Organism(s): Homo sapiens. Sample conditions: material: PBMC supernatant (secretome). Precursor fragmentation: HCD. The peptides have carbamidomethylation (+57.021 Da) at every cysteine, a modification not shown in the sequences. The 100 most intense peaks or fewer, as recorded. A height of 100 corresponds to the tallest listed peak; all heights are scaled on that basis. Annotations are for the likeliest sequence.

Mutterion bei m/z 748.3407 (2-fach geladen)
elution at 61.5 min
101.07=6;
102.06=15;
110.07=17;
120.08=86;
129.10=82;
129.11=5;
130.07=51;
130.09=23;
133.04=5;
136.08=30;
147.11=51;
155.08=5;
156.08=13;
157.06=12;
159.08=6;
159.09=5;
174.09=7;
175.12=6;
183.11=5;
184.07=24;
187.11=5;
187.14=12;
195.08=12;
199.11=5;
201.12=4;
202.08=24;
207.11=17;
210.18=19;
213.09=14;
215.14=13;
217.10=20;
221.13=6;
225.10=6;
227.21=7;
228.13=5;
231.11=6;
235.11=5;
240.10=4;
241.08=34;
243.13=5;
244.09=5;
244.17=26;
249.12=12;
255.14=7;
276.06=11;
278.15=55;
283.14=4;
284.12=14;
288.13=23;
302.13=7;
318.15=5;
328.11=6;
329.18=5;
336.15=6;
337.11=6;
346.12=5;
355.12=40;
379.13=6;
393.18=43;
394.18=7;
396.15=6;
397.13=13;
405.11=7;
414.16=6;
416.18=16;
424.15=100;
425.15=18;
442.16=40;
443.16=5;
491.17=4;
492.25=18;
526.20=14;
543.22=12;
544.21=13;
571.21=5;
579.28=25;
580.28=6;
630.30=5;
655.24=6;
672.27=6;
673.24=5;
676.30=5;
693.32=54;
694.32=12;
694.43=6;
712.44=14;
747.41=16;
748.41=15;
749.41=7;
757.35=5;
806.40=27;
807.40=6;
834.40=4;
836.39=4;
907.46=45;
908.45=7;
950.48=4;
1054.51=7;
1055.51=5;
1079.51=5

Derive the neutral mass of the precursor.
1494.667 Da, obtained as 2 × (m/z − 1.00728).

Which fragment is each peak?
ion	m/z
Q immonium	101.07
E immonium	102.06
F immonium	120.08
y1-H2O	129.10
y1-NH3	130.09
y1	147.11
int(NS-CO)	174.09
int(NS-H2O)	184.07
int(SV)	187.11
int(TI-CO)	187.14
int(NS)	202.08
int(SF-CO)	207.11
a2	213.09
int(TI)	215.14
int(SF-H2O)	217.10
int(FT-CO)	221.13
int(IN)	228.13
int(FT-H2O)	231.11
int(SF)	235.11
b2	241.08
int(EN)	244.09
int(FT)	249.12
y2	278.15
int(SVD-H2O)	284.12
int(SVD)	302.13
int(SFT-H2O)	318.15
int(TIN)	329.18
int(SFT)	336.15
b3-H2O	337.11
b3	355.12
y3	393.18
y3 iso1	394.18
a4	414.16
int(NSVD)	416.18
b4-H2O	424.15
b4-H2O iso1	425.15
b4	442.16
b4 iso1	443.16
y4	492.25
b5-H2O	571.21
y5	579.28
y5 iso1	580.28
b6-H2O	672.27
b6-NH3	673.24
y6	693.32
y6 iso1	694.32
y7	806.40
y7 iso1	807.40
y8	907.46
y9	1054.51
y9 iso1	1055.51

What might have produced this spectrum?
(pyro)-QENSFTINSVDMK - almost certain, 99%